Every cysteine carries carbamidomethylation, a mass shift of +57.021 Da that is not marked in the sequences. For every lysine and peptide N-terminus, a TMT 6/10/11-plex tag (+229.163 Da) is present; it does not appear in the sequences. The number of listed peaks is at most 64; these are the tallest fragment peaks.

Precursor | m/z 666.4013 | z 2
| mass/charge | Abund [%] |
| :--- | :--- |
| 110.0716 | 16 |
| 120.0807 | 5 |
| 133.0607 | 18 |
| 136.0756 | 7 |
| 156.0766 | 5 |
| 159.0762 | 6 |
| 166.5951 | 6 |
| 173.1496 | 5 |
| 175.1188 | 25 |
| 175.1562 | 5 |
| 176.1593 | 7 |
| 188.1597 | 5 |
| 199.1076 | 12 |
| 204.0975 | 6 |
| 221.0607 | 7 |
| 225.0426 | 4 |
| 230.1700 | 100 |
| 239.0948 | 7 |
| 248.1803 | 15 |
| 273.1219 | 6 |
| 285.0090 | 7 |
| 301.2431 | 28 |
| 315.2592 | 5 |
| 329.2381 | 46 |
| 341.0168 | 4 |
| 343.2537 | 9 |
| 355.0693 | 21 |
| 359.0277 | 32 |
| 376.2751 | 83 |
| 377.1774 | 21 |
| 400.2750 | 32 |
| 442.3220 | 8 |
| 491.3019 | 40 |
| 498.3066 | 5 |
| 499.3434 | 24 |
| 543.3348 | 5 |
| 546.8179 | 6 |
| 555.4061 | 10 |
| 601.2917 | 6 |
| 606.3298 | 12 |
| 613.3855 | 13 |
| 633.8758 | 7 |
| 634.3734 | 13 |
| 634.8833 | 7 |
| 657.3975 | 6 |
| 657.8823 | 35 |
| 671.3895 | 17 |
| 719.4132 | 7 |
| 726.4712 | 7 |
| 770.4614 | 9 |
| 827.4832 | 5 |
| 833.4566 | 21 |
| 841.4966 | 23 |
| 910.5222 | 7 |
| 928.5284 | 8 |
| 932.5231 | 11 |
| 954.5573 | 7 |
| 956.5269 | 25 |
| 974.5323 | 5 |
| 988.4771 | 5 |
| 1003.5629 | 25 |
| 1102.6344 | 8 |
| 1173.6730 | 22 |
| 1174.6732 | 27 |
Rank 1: VAVNLDDK
ID confidence: 99%
Close rivals: none close
Modifications: only the fixed ones
Chemical formula: C53[13C]8H104N12[15N]2O18
Error: +1.4 ppm
Matched intensity: 55%
Bonds covered: 7 of 7
Protein match: Homocysteine biosynthesis enzyme sulfur-incorporation domain-containing protein (DQK91_03270, A0A6P1ZK58)
Location: 188-195
Ions assigned:
- 376.2751: y1
- 491.3019: y2
- 606.3298: y3
- 719.4132: y4
- 833.4566: y5
- 932.5231: y6
- 1003.5629: y7
- 329.2381: b1
- 400.2750: b2
- 499.3434: b3
- 613.3855: b4
- 726.4712: b5
- 841.4966: b6
- 956.5269: b7
- 301.2431: a1
- 928.5284: a7
- 657.3975: prec-H2O 2+
- 657.8823: prec-NH3 2+
- 230.1700: intact tag

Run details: Derived from Oceanidesulfovibrio marinus. Sample details: run type: fraction series; strain: CS1; material: cells. The digesting enzyme was trypsin. The mass spectrometer used was Q Exactive Plus, with HCD as the fragmentation method.